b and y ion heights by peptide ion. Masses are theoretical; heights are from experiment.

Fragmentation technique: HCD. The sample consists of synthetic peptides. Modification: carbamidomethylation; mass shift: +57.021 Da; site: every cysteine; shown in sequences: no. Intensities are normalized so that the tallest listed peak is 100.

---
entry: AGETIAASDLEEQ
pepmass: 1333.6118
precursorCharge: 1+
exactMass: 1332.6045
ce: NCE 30
peaks:
  129.066: 9.9  # b2
  147.076: 37.0  # y1
  258.108: 100.0  # b3
  276.119: 38.3  # y2
  359.156: 67.9  # b4
  405.162: 22.2  # y3
  472.240: 85.2  # b5
  518.246: 11.1  # y4
  543.277: 76.6  # b6
  614.314: 56.8  # b7
  701.346: 14.8  # b8
  720.305: 16.1  # y6
  791.342: 17.3  # y7
  816.373: 69.1  # b9
  862.379: 19.8  # y8
  929.457: 19.8  # b10
  1058.500: 16.1  # b11

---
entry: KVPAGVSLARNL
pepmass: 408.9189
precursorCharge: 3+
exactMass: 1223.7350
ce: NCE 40
peaks:
  132.102: 5.0  # y1
  228.171: 5.0  # b2
  246.145: 3.0  # y2
  293.687: 2.0  # y5++
  325.223: 1.0  # b3
  396.261: 4.0  # b4
  402.246: 10.0  # y3
  453.282: 22.0  # b5
  473.283: 100.0  # y4
  552.350: 4.0  # b6
  586.367: 27.0  # y5
  639.382: 2.0  # b7
  673.399: 49.0  # y6
  829.489: 2.0  # y8

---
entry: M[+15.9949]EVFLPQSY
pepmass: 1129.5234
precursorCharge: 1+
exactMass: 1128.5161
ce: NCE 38
peaks:
  182.081: 9.0  # y1
  269.113: 2.0  # y2
  277.085: 64.0  # b2
  376.154: 100.0  # b3
  397.172: 3.0  # y3
  494.225: 15.0  # y4
  523.222: 4.0  # b4
  607.309: 1.0  # y5

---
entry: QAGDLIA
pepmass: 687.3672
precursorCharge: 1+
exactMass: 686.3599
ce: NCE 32
peaks:
  200.103: 37.8  # b2
  203.139: 16.2  # y2
  257.124: 10.8  # b3
  372.151: 100.0  # b4
  485.235: 100.0  # b5
  598.320: 18.9  # b6

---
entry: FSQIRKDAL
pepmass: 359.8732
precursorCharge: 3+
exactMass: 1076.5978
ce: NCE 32
peaks:
  132.102: 47.0  # y1
  203.139: 19.0  # y2
  235.108: 3.0  # b2
  358.227: 9.0  # y6++
  422.256: 10.0  # y7++
  438.240: 3.0  # b7++
  446.261: 10.0  # y4
  465.772: 100.0  # y8++
  602.362: 46.0  # y5
  715.446: 80.0  # y6
  843.505: 6.0  # y7

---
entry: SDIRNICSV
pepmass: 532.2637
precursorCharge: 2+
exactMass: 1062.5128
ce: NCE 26
peaks:
  118.086: 20.0  # y1
  203.066: 10.0  # b2
  205.118: 84.0  # y2
  316.150: 2.0  # b3
  350.193: 13.0  # b6++
  365.149: 33.0  # y3
  430.208: 13.0  # b7++
  472.251: 7.0  # b4
  473.724: 8.0  # b8++
  586.294: 13.0  # b5
  699.378: 93.0  # b6
  748.377: 12.0  # y6
  859.409: 100.0  # b7
  861.461: 12.0  # y7
  946.441: 41.0  # b8
  976.488: 1.0  # y8

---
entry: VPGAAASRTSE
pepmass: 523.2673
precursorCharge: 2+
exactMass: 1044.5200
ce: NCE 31
peaks:
  148.060: 2.0  # y1
  197.128: 4.0  # b2
  254.150: 2.0  # b3
  325.187: 3.0  # b4
  396.224: 2.0  # b5
  449.741: 1.0  # b10++
  473.733: 100.0  # y10++
  492.241: 1.0  # y4
  579.273: 5.0  # y5
  650.310: 9.0  # y6
  721.348: 13.0  # y7
  792.385: 6.0  # y8
  849.406: 24.0  # y9
  946.459: 6.0  # y10

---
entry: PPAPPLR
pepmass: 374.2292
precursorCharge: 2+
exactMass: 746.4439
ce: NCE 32
peaks:
  175.119: 19.0  # y1
  195.113: 7.0  # b2
  241.658: 63.0  # y4++
  266.150: 5.0  # b3
  325.703: 25.0  # y6++
  363.203: 3.0  # b4
  385.256: 16.0  # y3
  460.255: 2.0  # b5
  482.309: 83.0  # y4
  553.346: 34.0  # y5
  573.340: 1.0  # b6
  650.398: 100.0  # y6

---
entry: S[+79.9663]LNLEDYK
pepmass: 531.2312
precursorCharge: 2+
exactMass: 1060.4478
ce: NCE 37
peaks:
  147.113: 42.0  # y1
  281.090: 3.0  # b2
  310.176: 100.0  # y2
  395.133: 3.0  # b3
  425.203: 27.0  # y3
  554.246: 28.0  # y4
  667.330: 47.0  # y5
  781.373: 44.0  # y6
  894.457: 4.0  # y7

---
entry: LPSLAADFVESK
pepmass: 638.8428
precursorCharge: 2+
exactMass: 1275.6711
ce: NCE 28
peaks:
  147.113: 2.0  # y1
  211.144: 13.0  # b2
  234.145: 13.0  # y2
  298.176: 15.0  # b3
  363.187: 5.0  # y3
  411.260: 6.0  # b4
  462.256: 2.0  # y4
  482.297: 5.0  # b5
  553.334: 1.0  # b6
  582.301: 100.0  # y11++
  609.324: 6.0  # y5
  668.361: 2.0  # b7
  724.351: 7.0  # y6
  795.388: 15.0  # y7
  866.425: 23.0  # y8
  979.509: 8.0  # y9
  1043.541: 2.0  # b10
  1066.542: 21.0  # y10
  1163.594: 4.0  # y11